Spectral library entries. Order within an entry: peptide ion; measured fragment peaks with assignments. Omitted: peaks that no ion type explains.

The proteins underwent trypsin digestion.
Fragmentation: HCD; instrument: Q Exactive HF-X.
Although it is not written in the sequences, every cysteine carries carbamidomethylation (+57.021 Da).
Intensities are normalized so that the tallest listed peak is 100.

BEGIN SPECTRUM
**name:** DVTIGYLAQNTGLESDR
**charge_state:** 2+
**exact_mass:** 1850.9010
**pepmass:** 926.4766
#m/z	abundance (%)	annotation
175.121	33.5	y1
215.106	16.0	b2
298.144	44.2	b3-H2O
316.155	100.0	b3
703.346	60.0	y13-H2O++
891.427	19.2	y8
1019.491	23.4	y9
1090.528	53.4	y10
1203.611	30.3	y11
1423.698	42.2	y13
END SPECTRUM
Confidence in the match: fairly high, 90%

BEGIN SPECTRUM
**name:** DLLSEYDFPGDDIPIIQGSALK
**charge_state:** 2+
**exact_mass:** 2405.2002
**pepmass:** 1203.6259
#m/z	abundance (%)	annotation
201.126	16.0	a2
217.085	10.7	internal SE
229.122	33.5	b2
342.207	25.1	b3
380.151	6.8	internal SEY
385.140	6.9	internal PGDD
411.229	10.7	b4-H2O
429.241	10.9	b4
475.294	23.0	y5
495.179	18.7	internal SEYD
498.226	8.8	internal PGDDI
540.273	18.8	b5-H2O
558.286	9.6	b5
586.329	7.0	y6-NH3
603.355	23.1	y6
712.402	6.4	y14++
716.440	19.4	y7
721.355	8.5	b6
785.937	4.4	y15++
818.367	4.6	b7-H2O
836.381	12.1	b7
926.579	71.7	y9
965.437	6.8	b8-H2O
983.448	12.5	b8
1039.664	10.6	y10
1154.694	8.5	y11
1326.745	8.8	y13
1423.797	100.0	y14
1570.869	14.1	y15
1685.901	9.8	y16
END SPECTRUM
Confidence in the match: high, 99%